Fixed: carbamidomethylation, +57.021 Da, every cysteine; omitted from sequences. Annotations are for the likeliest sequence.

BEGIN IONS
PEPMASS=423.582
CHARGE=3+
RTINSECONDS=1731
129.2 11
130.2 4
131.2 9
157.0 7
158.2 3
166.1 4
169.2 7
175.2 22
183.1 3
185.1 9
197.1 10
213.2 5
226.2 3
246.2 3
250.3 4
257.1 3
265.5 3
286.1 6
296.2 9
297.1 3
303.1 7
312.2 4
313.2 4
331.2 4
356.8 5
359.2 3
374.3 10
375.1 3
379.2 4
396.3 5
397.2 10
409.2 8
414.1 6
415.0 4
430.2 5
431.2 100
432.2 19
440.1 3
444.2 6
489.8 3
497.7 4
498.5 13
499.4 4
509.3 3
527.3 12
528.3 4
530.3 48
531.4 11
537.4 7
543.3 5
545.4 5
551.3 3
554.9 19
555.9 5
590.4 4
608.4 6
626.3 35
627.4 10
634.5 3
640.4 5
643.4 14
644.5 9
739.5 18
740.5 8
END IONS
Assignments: 175.2 is y1 +R, 374.3 is y3 +AQ, 431.2 is y4 +G, 530.3 is y5 +V, 643.4 is y6 +L, 331.2 is b3 +SDK, 527.3 is b5 +PV, 626.3 is b6 +V, 739.5 is b7 +L, 185.1 is b2-H2O, 509.3 is b5-H2O, 375.1 is y3 isotope, 432.2 is y4 isotope, 528.3 is b5 isotope, 531.4 is y5 isotope, 627.4 is b6 isotope, 740.5 is b7 isotope
Match: SDKPVVLVGAQR
Certainty: very high, 99%
Explained intensity: 55%
Backbone bonds with an ion: 7 of 11
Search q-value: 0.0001
Neutral mass: 1267.724 Da
Residues whose order the peaks leave open: S1-K3, P4-V5, A10-Q11

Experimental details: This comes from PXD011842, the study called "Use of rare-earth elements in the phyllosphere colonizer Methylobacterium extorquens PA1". Taxonomy: Methylorubrum extorquens PA1. Sample details: strain: PA1; material: bacterial cells; setting: in planta (Arabidopsis thaliana phyllosphere). Protease for the digest: trypsin. Run on Orbitrap Fusion, fragmented with HCD. Fragments were measured at unit resolution, so match them within 0.5 m/z.